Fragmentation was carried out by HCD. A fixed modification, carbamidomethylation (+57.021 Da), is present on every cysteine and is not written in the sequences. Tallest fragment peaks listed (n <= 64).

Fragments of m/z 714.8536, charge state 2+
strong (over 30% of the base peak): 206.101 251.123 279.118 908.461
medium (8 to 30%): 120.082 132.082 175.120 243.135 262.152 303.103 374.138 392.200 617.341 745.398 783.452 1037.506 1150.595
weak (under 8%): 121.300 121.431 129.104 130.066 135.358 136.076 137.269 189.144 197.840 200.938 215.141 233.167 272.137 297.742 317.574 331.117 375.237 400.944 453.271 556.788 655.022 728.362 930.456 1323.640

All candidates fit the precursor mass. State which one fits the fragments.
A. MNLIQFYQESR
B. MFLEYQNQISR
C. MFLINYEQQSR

Result: B, MFLEYQNQISR.

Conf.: high
Fragment annotation: 120.082 [imm F] | 136.076 [imm Y] | 175.120 [y1] | 215.141 [internal-LE-CO] | 243.135 [internal-LE] | 251.123 [a2] | 262.152 [y2] | 279.118 [b2] | 375.237 [y3] | 392.200 [b3] | 617.341 [y5] | 745.398 [y6] | 908.461 [y7] | 1037.506 [y8] | 1150.595 [y9]